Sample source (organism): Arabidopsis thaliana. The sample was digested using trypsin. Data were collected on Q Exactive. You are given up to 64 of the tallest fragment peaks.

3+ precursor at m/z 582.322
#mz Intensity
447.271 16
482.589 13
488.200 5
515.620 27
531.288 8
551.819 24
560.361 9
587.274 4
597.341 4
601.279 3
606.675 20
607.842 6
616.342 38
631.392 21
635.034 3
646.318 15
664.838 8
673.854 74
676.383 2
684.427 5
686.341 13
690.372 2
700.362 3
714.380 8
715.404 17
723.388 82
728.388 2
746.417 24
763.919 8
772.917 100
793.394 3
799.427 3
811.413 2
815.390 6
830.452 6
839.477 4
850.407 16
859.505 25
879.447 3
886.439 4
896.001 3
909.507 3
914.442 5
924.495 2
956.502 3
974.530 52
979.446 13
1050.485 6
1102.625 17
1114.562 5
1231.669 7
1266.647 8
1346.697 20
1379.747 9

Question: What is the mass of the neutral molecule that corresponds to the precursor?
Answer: 1743.944 Da, i.e. (m/z − 1.00728) × 3.

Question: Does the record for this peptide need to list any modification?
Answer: Modifications to report: none.

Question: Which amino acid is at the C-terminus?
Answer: R = arginine.

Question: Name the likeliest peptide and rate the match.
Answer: SIVVDEKDLDALKGSR
Match confidence: high
Could also be: -

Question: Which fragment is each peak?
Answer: y4 = 447.271 | y5 = 560.361 | y6 = 631.392 | y7 = 746.417 | y8 = 859.505 | y9 = 974.530 | y10 = 1102.625 | y10(2+) = 551.819 | y11 = 1231.669 | y11(2+) = 616.342 | y12 = 1346.697 | y12(2+) = 673.854 | y13(2+) = 723.388 | y14(2+) = 772.917 | y14(3+) = 515.620 | b10 = 1114.562 | y12-H2O(2+) = 664.838 | y13-H2O(2+) = 714.380 | y14-H2O(2+) = 763.919 | internal DEKD = 488.200